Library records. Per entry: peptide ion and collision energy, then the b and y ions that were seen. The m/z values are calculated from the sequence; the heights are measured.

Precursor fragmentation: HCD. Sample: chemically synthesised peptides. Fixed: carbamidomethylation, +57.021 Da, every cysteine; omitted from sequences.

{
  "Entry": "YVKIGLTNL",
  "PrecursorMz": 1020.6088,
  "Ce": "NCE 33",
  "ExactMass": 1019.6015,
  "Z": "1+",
  "msms": [[246.145,8,"y2"],[263.139,19,"b2"],[347.193,10,"y3"],[391.234,38,"b3"],[504.318,100,"b4"],[517.298,10,"y5"],[561.340,50,"b5"],[630.382,22,"y6"],[674.424,39,"b6"],[758.477,63,"y7"],[775.471,23,"b7"],[857.545,5,"y8"],[889.514,14,"b8"]]
}

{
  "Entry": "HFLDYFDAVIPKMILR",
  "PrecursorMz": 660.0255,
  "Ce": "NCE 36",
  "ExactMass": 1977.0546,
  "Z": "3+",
  "msms": [[175.119,16,"y1"],[285.135,17,"b2"],[288.203,2,"y2"],[379.241,13,"y6^2+"],[398.219,3,"b3"],[401.287,2,"y3"],[513.246,10,"b4"],[532.328,13,"y4"],[676.309,20,"b5"],[757.475,100,"y6"],[823.377,4,"b6"],[870.559,19,"y7"],[938.404,24,"b7"],[969.628,7,"y8"],[1009.441,26,"b8"],[1040.665,7,"y9"],[1108.510,10,"b9"],[1155.692,5,"y10"]]
}

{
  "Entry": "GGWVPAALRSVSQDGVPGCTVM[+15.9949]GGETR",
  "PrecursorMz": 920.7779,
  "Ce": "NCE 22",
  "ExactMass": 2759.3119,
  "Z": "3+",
  "msms": [[175.119,1,"y1"],[276.167,2,"y2"],[301.130,31,"b3"],[400.198,18,"b4"],[497.251,1,"b5"],[513.721,1,"y9^2+"],[519.252,2,"y5"],[568.288,1,"b6"],[590.758,100,"y11^2+"],[639.325,1,"b7"],[640.292,2,"y12^2+"],[666.288,3,"y6"],[668.803,1,"y13^2+"],[712.868,1,"b14^2+"],[741.378,15,"b15^2+"],[752.409,1,"b8"],[765.356,2,"y7"],[790.913,23,"b16^2+"],[833.862,1,"y16^2+"],[839.439,1,"b17^2+"],[866.404,2,"y8"],[908.510,1,"b9"],[947.965,1,"b19^2+"],[995.542,1,"b10"],[1004.962,1,"y19^2+"],[1048.023,1,"b21^2+"],[1061.504,1,"y20^2+"],[1083.456,2,"y10"],[1094.611,2,"b11"],[1097.023,1,"y21^2+"],[1121.541,1,"b22^2+"],[1132.542,1,"y22^2+"],[1150.052,1,"b23^2+"],[1180.509,48,"y11"],[1181.068,42,"y23^2+"],[1230.602,2,"y24^2+"],[1279.577,1,"y12"],[1336.598,1,"y13"],[1424.728,1,"b14"],[1481.750,1,"b15"],[1580.818,17,"b16"]]
}

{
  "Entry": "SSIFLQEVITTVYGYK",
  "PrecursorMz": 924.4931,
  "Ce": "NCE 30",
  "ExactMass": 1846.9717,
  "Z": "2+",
  "msms": [[147.113,21,"y1"],[175.071,10,"b2"],[288.155,92,"b3"],[310.176,19,"y2"],[367.198,58,"y3"],[435.224,59,"b4"],[530.261,94,"y4"],[548.308,18,"b5"],[629.329,37,"y5"],[676.366,7,"b6"],[730.377,45,"y6"],[805.409,14,"b7"],[831.425,89,"y7"],[904.477,3,"b8"],[944.509,100,"y8"],[1017.562,5,"b9"],[1043.577,70,"y9"],[1172.620,79,"y10"],[1300.678,68,"y11"],[1413.762,30,"y12"],[1560.831,10,"y13"]]
}

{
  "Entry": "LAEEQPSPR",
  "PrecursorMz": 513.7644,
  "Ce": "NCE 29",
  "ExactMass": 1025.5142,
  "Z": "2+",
  "msms": [[175.119,5,"y1"],[185.128,45,"b2"],[272.172,7,"y2"],[292.661,2,"y5^2+"],[314.171,13,"b3"],[357.182,2,"y6^2+"],[359.204,5,"y3"],[421.704,4,"y7^2+"],[443.214,12,"b4"],[456.257,100,"y4"],[571.272,11,"b5"],[584.315,27,"y5"],[668.325,3,"b6"],[713.358,29,"y6"],[842.400,51,"y7"],[913.437,23,"y8"]]
}

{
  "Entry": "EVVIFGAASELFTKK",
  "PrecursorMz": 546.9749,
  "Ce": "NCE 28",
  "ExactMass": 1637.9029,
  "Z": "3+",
  "msms": [[147.113,5,"y1"],[229.118,12,"b2"],[262.166,1,"y4^2+"],[275.208,2,"y2"],[328.187,4,"b3"],[376.255,4,"y3"],[426.745,1,"y7^2+"],[462.263,3,"y8^2+"],[497.782,7,"y9^2+"],[523.324,5,"y4"],[526.293,38,"y10^2+"],[599.827,100,"y11^2+"],[636.408,4,"y5"],[656.369,41,"y12^2+"],[705.903,25,"y13^2+"],[765.451,3,"y6"],[852.483,10,"y7"],[923.520,9,"y8"],[994.557,3,"y9"],[1051.578,12,"y10"],[1198.647,7,"y11"]]
}

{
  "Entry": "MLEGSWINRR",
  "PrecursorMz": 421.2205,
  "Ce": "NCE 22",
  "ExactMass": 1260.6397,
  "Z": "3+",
  "msms": [[175.119,1,"y1"],[245.132,8,"b2"],[372.717,1,"y5^2+"],[374.174,1,"b3"],[444.744,16,"y7^2+"],[509.265,100,"y8^2+"],[565.807,66,"y9^2+"]]
}

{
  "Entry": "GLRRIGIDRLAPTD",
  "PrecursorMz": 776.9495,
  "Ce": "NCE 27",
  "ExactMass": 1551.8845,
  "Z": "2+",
  "msms": [[327.214,5,"b3"],[332.145,4,"y3"],[483.315,4,"b4"],[519.320,8,"b9^2+"],[611.381,13,"b11^2+"],[613.846,5,"y11^2+"],[672.367,50,"y6"],[710.431,100,"b13^2+"],[881.532,32,"b8"]]
}

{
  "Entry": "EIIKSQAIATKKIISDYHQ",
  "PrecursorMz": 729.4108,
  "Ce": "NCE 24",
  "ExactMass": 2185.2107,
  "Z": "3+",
  "msms": [[147.076,35,"y1"],[243.134,36,"b2"],[284.135,24,"y2"],[356.218,13,"b3"],[447.199,85,"y3"],[484.313,4,"b4"],[502.264,14,"y8^2+"],[528.308,6,"b10^2+"],[562.226,6,"y4"],[566.311,9,"y9^2+"],[571.345,3,"b5"],[616.835,5,"y10^2+"],[649.258,21,"y5"],[652.354,8,"y11^2+"],[656.403,48,"b12^2+"],[699.404,3,"b6"],[708.896,3,"y12^2+"],[712.945,34,"b13^2+"],[744.414,4,"y13^2+"],[762.342,30,"y6"],[769.487,25,"b14^2+"],[770.441,9,"b7"],[808.444,6,"y14^2+"],[813.003,6,"b15^2+"],[851.960,64,"y15^2+"],[870.517,100,"b16^2+"],[875.426,38,"y7"],[883.525,8,"b8"],[916.007,43,"y16^2+"],[952.049,19,"b17^2+"],[954.562,8,"b9"],[972.549,31,"y17^2+"],[1003.521,23,"y8"],[1020.578,26,"b18^2+"],[1055.609,8,"b10"],[1183.704,6,"b11"],[1232.663,3,"y10"]]
}

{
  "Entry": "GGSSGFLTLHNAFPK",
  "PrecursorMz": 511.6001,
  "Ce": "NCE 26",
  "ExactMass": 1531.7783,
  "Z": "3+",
  "msms": [[115.050,13,"b2"],[147.113,2,"y1"],[202.082,13,"b3"],[244.166,31,"y2"],[289.114,2,"b4"],[346.136,2,"b5"],[357.190,8,"y6^2+"],[391.234,4,"y3"],[413.732,5,"y7^2+"],[464.256,19,"y8^2+"],[520.798,34,"y9^2+"],[576.314,10,"y5"],[594.332,37,"y10^2+"],[622.843,100,"y11^2+"],[666.359,59,"y12^2+"],[709.875,31,"y13^2+"],[713.373,18,"y6"],[738.386,1,"y14^2+"],[826.457,8,"y7"],[927.505,14,"y8"],[1040.589,4,"y9"]]
}

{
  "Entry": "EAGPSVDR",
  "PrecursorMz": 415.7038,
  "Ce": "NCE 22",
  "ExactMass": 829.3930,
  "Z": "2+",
  "msms": [[175.119,25,"y1"],[201.087,5,"b2"],[287.153,81,"y5^2+"],[290.146,80,"y2"],[315.664,100,"y6^2+"],[351.182,5,"y7^2+"],[389.214,36,"y3"],[476.246,47,"y4"],[573.299,32,"y5"],[630.321,79,"y6"]]
}

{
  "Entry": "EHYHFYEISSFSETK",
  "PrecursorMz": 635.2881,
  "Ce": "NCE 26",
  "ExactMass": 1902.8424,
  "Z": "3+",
  "msms": [[147.113,5,"y1"],[248.160,19,"y2"],[267.109,9,"b2"],[357.653,7,"b5^2+"],[377.203,3,"y3"],[393.187,4,"y7^2+"],[430.172,13,"b3"],[439.185,16,"b6^2+"],[449.729,3,"y8^2+"],[464.235,16,"y4"],[503.706,48,"b7^2+"],[560.248,10,"b8^2+"],[567.231,14,"b4"],[603.764,7,"b9^2+"],[611.304,22,"y5"],[698.336,43,"y6"],[714.299,17,"b5"],[737.846,1,"y12^2+"],[785.368,100,"y7"],[819.378,6,"y13^2+"],[877.363,9,"b6"],[898.452,33,"y8"],[1006.405,37,"b7"],[1027.494,21,"y9"],[1119.489,4,"b8"],[1190.558,5,"y10"],[1337.626,3,"y11"]]
}